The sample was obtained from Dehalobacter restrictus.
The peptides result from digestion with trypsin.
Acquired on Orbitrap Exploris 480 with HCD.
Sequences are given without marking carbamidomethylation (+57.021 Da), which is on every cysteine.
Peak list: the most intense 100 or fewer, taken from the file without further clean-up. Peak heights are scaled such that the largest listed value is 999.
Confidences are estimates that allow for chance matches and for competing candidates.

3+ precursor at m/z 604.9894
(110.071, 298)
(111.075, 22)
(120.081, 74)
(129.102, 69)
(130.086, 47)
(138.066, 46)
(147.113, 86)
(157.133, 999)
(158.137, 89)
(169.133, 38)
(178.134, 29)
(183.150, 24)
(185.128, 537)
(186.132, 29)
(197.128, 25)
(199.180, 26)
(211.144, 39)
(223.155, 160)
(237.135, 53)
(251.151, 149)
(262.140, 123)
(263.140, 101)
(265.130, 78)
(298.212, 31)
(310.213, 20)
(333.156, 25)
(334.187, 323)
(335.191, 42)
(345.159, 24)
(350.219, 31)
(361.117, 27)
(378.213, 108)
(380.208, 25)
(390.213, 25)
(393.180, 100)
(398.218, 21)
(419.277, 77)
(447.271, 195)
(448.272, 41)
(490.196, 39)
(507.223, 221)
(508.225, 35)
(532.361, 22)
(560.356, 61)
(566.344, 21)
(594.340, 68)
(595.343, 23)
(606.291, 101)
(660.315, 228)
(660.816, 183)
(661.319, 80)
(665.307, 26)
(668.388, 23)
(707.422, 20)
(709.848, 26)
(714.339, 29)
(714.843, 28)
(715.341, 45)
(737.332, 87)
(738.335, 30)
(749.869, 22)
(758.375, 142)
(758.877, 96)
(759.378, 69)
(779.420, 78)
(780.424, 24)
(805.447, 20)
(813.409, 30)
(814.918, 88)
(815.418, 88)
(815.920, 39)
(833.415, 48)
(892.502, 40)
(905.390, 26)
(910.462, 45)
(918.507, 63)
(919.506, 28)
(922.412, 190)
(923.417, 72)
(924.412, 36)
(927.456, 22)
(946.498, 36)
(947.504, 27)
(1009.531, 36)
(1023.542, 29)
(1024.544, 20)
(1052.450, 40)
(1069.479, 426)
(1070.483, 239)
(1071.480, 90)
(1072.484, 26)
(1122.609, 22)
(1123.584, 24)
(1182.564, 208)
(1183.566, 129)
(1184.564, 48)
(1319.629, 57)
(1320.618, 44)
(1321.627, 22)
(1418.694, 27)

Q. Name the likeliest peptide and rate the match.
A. AIIPVHIFGQMVNMDK
Probability: 99%

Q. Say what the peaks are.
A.
y1: 147.113
y2: 262.140
y3: 393.180
y4: 507.223
y6: 737.332
y8: 922.412
y9: 1069.479
y10: 1182.564
y11: 1319.629
y11^2: 660.315
y12: 1418.694
y12^2: 709.848
y13^2: 758.375
y14^2: 814.918
b2: 185.128
b3: 298.212
y1-H2O: 129.102
y1-NH3: 130.086
y4-NH3: 490.196
y8-NH3: 905.390
y9-NH3: 1052.450
y13-NH3^2: 749.869
a2: 157.133
int PV-CO: 169.133
int IP-CO: 183.150
int PV: 197.128
int IP: 211.144
int HI-CO: 223.155
int VH: 237.135
int HI: 251.151
int IPV: 310.213
int FGQ: 333.156
int PVH: 334.187
int MVN: 345.159
int VHI: 350.219
int NMD: 361.117
int HIF: 398.218
int IPVH: 447.271
int PVHIF: 594.340
immonium H: 110.071
immonium F: 120.081
immonium H M+1: 111.075
a2 M+1: 158.137
b2 M+1: 186.132
int PVH M+1: 335.191
int IPVH M+1: 448.272
y4 M+1: 508.225
int PVHIF M+1: 595.343
y11^2 M+1: 660.816
y11^2 M+2: 661.319
y6 M+1: 738.335
y13^2 M+1: 758.877
y13^2 M+2: 759.378
y14^2 M+1: 815.418
y14^2 M+2: 815.920
y8 M+1: 923.417
y8 M+2: 924.412
y9 M+1: 1070.483
y9 M+2: 1071.480
y9 M+3: 1072.484
y10 M+1: 1183.566
y10 M+2: 1184.564

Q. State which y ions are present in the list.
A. y1, y2, y3, y4, y6, y8, y9, y10, y11, y12, y13 and y14.

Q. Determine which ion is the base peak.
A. That's a2 at m/z 157.133, in other words the first 2 residues (AI), charge 1+, minus CO.

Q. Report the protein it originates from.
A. Aminotransferase class I/II-fold pyridoxal phosphate-dependent enzyme (GQ588_13355, A0A857DMF5), residues 127 to 142.

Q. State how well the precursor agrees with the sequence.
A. Theory gives m/z 604.9882; the error is then +2.1 ppm.